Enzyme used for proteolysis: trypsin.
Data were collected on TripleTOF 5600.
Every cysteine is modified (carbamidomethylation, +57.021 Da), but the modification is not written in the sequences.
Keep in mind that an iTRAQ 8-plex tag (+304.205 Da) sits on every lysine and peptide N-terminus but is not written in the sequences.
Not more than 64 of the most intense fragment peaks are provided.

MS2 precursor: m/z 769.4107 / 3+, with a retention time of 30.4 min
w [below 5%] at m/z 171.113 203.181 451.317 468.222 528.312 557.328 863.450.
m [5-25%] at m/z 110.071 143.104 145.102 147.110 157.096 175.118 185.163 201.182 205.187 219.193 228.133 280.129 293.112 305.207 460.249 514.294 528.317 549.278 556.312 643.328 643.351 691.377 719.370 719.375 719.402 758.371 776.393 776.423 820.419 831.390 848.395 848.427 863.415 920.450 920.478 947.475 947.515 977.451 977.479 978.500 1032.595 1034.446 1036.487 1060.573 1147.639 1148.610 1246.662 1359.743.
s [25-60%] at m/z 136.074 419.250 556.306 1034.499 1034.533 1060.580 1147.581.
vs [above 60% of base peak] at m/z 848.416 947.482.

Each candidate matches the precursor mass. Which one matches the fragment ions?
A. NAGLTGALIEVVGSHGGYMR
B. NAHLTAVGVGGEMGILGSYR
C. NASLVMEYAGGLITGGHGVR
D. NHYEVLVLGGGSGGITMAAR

Answer: D
b and y ions matched: 2 for A, 2 for B, 2 for C and 14 for D.

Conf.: 99%
Matched peaks: {"immonium H": 110.071, "immonium Y": 136.074, "int. LG": 171.113, "y1": 175.118, "int. LGG": 228.133, "int. YE": 293.112, "b1": 419.250, "a2": 528.317, "y5": 549.278, "b2": 556.312, "a3": 691.377, "b3": 719.375, "a4": 820.419, "b4-17": 831.390, "b4": 848.416, "y10": 920.450, "b5": 947.482, "y11": 977.479, "y12": 1034.499, "b6": 1060.573, "y13": 1147.581, "y14": 1246.662, "y15": 1359.743}